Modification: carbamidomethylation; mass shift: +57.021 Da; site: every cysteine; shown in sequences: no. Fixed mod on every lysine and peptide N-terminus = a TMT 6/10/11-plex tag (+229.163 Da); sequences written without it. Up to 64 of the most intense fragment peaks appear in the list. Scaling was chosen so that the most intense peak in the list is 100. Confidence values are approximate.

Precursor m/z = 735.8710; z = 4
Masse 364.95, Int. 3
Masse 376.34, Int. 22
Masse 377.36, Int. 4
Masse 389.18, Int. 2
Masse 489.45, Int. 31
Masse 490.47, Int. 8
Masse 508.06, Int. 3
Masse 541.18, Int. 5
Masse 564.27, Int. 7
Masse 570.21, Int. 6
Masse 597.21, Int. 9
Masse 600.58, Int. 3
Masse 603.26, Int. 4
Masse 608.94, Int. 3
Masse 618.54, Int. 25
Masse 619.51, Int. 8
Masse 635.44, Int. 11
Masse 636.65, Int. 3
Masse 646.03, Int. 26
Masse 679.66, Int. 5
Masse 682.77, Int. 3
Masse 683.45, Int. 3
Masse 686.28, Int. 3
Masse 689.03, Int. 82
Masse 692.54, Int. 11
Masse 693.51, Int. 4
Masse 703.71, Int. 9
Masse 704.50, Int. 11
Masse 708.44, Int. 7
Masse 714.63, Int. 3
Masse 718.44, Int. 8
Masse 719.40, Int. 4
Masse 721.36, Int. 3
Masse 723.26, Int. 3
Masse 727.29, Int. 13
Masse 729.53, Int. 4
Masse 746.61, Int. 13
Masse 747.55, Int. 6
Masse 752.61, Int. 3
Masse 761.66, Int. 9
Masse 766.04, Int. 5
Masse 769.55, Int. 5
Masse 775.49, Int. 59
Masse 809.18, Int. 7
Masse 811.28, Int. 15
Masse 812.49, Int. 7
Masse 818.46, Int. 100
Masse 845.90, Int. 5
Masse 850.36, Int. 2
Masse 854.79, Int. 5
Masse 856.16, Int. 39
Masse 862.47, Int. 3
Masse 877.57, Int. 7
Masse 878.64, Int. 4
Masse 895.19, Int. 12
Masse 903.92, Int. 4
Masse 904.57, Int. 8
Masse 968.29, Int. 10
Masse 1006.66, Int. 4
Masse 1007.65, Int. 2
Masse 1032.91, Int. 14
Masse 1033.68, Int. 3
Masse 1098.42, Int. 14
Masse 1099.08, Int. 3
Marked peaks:
376.34 → y1
489.45 → y2
618.54 → y3
746.61 → y4
877.57 → y5
1006.66 → y6
862.47 → b7
761.66 → b12 2+
811.28 → b13 2+
968.29 → b16 2+
646.03 → b16 3+
1032.91 → b17 2+
689.03 → b17 3+
1098.42 → b18 2+
775.49 → b19 3+
818.46 → b20 3+
856.16 → b21 3+
600.58 → y3-H2O
895.19 → b15-H2O 2+
377.36 → y1 M+1
490.47 → y2 M+1
619.51 → y3 M+1
878.64 → y5 M+1
1007.65 → y6 M+1
Candidate sequences: {"SAQSSGDHQEQHVSVQEMQELK": "99%"}
PTMs: only the fixed ones
Calculated monoisotopic mass: 2939.4449 Da
Precursor mass error: +3.4 ppm
Share of listed intensity explained: 71%
Bonds covered: 9 of 21
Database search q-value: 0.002
Taxon: Homo sapiens
Order taken from the database: S1-D7, H8-H12, S14-Q16

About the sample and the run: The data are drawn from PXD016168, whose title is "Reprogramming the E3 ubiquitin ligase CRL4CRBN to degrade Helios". Source organism: Homo sapiens. The sample: run type: fraction series; strain: Jurkat; material: cells; health: T-cell acute lymphoblastic leukemia cell line; time: 4 hours; tmt channels: vehicle (DMSO) x3, ALV1 1 µM, ALV2 1 µM; fraction: 20. For digestion, trypsin was used. Setup: Orbitrap Fusion Lumos, CID. Expect fragment mass errors of up to 0.5 m/z.